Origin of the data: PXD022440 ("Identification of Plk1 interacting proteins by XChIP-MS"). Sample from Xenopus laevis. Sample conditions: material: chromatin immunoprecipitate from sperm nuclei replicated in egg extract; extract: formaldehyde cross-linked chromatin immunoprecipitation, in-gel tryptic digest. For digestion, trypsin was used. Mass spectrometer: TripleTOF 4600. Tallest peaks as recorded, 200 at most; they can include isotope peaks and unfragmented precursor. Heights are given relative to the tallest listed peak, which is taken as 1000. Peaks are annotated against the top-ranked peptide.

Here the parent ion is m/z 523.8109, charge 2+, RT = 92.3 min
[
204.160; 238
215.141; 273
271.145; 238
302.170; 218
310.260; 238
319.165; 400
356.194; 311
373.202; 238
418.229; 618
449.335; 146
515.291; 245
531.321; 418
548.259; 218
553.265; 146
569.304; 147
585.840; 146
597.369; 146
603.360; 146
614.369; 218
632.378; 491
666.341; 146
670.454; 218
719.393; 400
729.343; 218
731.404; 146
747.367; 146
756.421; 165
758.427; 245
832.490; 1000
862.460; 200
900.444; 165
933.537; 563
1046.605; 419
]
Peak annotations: {"215.141": "b2", "319.165": "y3", "418.229": "y4", "531.321": "y5", "632.378": "y6", "719.393": "y7", "832.490": "y8", "933.537": "y9"}
Likeliest peptide: LTLSTLVDGK 0.99
Modifications: none
Chemical formula: C46H83N11O16
Calculated monoisotopic mass: 1045.6019 Da
Error: +5.1 ppm
Bond coverage: 7 of 9
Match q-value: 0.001
Protein match: Non-selective voltage-gated ion channel VDAC1 (vdac1.S, Q7ZWZ0)
Location: 257-266
Species: Xenopus laevis